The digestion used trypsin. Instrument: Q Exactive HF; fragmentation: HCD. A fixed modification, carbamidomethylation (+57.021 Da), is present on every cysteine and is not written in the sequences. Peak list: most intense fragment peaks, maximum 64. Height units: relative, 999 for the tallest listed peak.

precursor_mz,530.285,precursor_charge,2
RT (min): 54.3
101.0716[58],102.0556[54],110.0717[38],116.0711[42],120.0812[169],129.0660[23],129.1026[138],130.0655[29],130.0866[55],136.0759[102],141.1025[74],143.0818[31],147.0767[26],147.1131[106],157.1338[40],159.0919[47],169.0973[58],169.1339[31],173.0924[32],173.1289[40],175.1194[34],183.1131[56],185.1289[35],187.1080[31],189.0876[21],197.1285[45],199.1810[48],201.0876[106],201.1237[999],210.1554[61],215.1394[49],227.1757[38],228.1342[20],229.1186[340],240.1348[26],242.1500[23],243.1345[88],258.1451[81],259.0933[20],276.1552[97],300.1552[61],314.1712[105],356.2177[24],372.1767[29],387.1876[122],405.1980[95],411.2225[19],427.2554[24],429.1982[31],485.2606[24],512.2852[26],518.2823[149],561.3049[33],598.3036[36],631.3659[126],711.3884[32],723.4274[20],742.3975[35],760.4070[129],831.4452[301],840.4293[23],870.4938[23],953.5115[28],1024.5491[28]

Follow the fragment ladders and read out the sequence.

The 2+ precursor at m/z 530.285 corresponds to a neutral mass of 1058.555 Da.

With water plus a proton (19.018) as the starting point, the y ladder from the C-terminus reads:
y1 147.1131: +128.0953 = K
y2 276.1552: +129.0421 = E
y3 405.1980: +129.0428 = E
y4 518.2823: +113.0843 = L/I
y5 631.3659: +113.0836 = L/I
y6 760.4070: +129.0411 = E
y7 831.4452: +71.0382 = A
MH+ minus the last y ion: 228.12 = a mass that would fit D + L/I, or E + V

b ions in order from the N-terminus, measured from a proton (1.007):
b2 229.1186: +228.1113 = a mass that would fit D + L/I, or E + V, or M + P
b3 300.1552: +71.0366 = A
b4 429.1982: +129.0430 = E

The steps fix [228.1113]AELLEEK, where a mass stands for residues that they leave open. L = Leu or Ile.

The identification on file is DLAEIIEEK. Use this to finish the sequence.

228.1113 Da is DL, whose residues add up to 228.111.
Peptide mass: 1058.550 Da (calculated).

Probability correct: 99%
Ion assignments: y1 = 147.1131; y2 = 276.1552; y3 = 405.1980; y4 = 518.2823; y5 = 631.3659; y6 = 760.4070; y7 = 831.4452; b2 = 229.1186; b3 = 300.1552; b4 = 429.1982; y1-H2O = 129.1026; y1-NH3 = 130.0866; y2-H2O = 258.1451; y3-H2O = 387.1876; y6-H2O = 742.3975; a2 = 201.1237; int. LA-CO = 157.1338; int. AE-CO = 173.0924; int. LA = 185.1289; int. II-CO = 199.1810; int. AE = 201.0876; int. EI-CO = 215.1394; int. II = 227.1757; int. EI = 243.1345; int. EE = 259.0933; int. LAE = 314.1712; int. EII = 356.2177; int. IEE = 372.1767; int. LAEI = 427.2554; int. EIIE = 485.2606; Imm-E = 102.0556